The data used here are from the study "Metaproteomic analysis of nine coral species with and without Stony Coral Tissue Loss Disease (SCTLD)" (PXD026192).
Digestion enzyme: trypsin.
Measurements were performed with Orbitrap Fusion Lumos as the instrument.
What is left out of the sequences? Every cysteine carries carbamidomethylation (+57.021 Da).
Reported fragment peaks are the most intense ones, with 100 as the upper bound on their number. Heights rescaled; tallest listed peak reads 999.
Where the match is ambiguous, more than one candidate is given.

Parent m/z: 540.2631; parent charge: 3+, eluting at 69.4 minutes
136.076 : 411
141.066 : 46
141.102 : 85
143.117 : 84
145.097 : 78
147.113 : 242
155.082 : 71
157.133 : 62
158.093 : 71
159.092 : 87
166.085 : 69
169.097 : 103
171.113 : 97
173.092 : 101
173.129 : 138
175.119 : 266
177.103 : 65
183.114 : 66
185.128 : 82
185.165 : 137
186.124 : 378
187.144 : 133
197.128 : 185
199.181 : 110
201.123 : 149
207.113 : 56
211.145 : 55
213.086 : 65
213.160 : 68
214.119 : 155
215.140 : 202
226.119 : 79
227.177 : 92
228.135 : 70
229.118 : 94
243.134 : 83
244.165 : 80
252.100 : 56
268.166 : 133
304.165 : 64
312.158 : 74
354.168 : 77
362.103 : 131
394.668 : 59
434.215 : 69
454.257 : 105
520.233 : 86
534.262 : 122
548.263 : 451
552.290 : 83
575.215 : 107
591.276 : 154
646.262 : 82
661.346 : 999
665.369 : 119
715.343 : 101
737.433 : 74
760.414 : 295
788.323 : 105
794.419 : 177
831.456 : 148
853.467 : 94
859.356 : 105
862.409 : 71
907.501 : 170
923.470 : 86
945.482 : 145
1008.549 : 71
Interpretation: NVMDDVNAVLNQMR
Reliability: 99%
Elemental formula: C65H111N21O23S2
Mass error: +4.4 ppm
Bonds covered: 9 of 13
Residues whose order the peaks leave open: N1-V2, M3-D5, Q12-M13
Identified fragments:
y1-NH3	158.093
y1	175.119
a2	186.124
b2	214.119
internal-MDD	362.103
y3	434.215
parent-H2O^3	534.262
y4	548.263
b5	575.215
y5	661.346
y6	760.414
b7	788.323
y7	831.456
b8	859.356
y8	945.482